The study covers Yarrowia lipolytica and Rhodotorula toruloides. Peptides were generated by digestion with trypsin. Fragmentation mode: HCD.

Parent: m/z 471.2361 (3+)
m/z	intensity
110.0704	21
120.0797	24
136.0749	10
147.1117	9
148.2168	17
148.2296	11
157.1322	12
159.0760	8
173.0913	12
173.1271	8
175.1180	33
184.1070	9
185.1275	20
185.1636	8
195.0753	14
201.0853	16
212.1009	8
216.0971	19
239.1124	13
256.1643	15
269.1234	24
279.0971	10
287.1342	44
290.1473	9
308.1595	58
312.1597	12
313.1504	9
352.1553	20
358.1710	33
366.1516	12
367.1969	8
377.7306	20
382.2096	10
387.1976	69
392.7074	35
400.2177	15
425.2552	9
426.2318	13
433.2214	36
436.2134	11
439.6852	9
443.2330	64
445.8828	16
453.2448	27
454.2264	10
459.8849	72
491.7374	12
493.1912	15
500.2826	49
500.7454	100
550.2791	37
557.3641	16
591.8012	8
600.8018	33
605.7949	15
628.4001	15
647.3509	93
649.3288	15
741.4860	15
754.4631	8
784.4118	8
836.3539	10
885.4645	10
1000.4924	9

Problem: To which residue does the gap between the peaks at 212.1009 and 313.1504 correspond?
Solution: The gap comes to 101.0495. The residue that fits is threonine (T), residue mass 101.0477.

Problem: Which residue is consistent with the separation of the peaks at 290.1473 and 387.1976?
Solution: Observed difference: 97.0503. Matching residue: proline (P). Residue mass: 97.0528.

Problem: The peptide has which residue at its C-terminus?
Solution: Arginine, written R.

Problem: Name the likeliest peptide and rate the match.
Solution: NPTVDTHFLPDR [confident, 99%]

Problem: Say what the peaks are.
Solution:
500.7454 y8^2+
647.3509 y5
387.1976 y3
443.2330 y7^2+
500.2826 y4
550.2791 y9^2+
433.2214 y11^3+
392.7074 y6^2+
600.8018 y10^2+
175.1180 y1
120.0797 F immonium
110.0704 H immonium
649.3288 y11^2+
195.0753 b2-NH3
239.1124 internal TH
491.7374 y8-H2O^2+
885.4645 y7
313.1504 b3
1000.4924 y8
184.1070 a2
290.1473 y2
784.4118 y6
212.1009 b2
591.8012 y10-H2O^2+